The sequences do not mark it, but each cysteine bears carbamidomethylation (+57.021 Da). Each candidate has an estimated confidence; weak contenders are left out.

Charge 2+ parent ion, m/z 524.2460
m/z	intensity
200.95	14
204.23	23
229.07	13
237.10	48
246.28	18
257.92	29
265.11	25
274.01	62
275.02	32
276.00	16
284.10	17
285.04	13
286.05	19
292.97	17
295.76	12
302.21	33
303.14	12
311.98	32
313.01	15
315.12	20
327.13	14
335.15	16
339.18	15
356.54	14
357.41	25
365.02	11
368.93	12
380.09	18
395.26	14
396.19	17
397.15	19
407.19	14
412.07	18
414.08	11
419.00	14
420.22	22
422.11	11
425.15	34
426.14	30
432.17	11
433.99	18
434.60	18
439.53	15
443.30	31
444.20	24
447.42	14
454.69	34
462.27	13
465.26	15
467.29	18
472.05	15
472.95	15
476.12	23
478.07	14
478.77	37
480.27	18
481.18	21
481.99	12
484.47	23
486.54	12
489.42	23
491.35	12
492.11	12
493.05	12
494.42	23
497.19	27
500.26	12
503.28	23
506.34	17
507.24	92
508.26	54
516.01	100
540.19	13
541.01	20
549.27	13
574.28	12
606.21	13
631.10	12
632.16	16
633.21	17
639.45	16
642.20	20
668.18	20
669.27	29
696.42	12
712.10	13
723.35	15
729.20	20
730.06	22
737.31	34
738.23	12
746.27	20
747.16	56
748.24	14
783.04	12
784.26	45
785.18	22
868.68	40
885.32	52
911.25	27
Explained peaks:
a2: 237.10
b2: 265.11
y2: 311.98
b3: 380.09
y3-H2O: 407.19
y3: 425.15
p-NH3++: 516.01
y4: 540.19
y5: 668.18
Match: YTDQDLHR
ID confidence: 90%
PTMs: none; Chemical formula: C44H66N14O16; Calculated mass: 1046.4781 Da; Mass error: -0.6 ppm; Intensity explained: 14%; Cleavages seen: 5 of 7; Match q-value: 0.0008; Source protein: Polyketide synthase PksJ (pksJ, P40806); Residues: 3823-3830

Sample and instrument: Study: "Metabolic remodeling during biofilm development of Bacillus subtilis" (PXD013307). This one is from Bacillus subtilis subsp. subtilis NCIB 3610 = ATCC 6051 = DSM 10. Proteins were cut into peptides with trypsin. Method used for fragmentation: HCD. The fragment scans are low resolution (about ±0.5 m/z).